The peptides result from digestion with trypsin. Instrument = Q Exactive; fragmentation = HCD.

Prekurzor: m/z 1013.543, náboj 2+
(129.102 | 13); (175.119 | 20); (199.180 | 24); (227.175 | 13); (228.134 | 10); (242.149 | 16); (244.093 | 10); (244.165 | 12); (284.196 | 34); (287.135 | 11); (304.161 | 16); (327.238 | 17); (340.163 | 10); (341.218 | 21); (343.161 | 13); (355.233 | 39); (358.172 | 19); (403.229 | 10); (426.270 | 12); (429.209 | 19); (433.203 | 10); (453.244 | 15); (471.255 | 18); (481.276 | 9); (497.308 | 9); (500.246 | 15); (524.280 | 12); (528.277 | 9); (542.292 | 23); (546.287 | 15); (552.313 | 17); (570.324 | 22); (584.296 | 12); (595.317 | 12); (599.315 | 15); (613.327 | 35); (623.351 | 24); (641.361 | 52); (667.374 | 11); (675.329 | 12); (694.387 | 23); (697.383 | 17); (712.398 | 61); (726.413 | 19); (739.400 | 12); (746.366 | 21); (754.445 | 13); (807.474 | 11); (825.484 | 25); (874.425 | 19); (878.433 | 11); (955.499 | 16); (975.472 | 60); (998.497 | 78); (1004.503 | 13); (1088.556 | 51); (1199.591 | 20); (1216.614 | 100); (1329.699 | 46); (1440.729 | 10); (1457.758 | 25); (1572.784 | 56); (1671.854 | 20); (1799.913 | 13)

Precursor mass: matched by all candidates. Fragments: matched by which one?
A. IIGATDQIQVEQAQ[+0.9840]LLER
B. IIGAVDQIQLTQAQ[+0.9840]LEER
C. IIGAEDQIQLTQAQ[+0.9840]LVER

Answer: B
b and y ions matched to peaks: 7 for A, 19 for B and 9 for C.

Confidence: confident, 99%
Assignments:
y(1)+ 175.119
y(2)+ 304.161
y(3)+ 433.203
y(4)+ 546.287
y(5)+ 675.329
y(6)+ 746.366
y(7)+ 874.425
y(8)+ 975.472
y(9)+ 1088.556
y(10)+ 1216.614
y(11)+ 1329.699
y(12)+ 1457.758
y(13)+ 1572.784
y(14)+ 1671.854
y(16)+ 1799.913
b(2)+ 227.175
b(3)+ 284.196
b(4)+ 355.233
b(7)+ 697.383
y(2)-NH3+ 287.135
y(4)-H2O+ 528.277
y(10)-NH3+ 1199.591
y(12)-NH3+ 1440.729
a(2)+ 199.180
a(4)+ 327.238
int GAV 228.134
int QI 242.149
int DQ 244.093
int IGAV 341.218
int VDQ 343.161
int QLTQ 471.255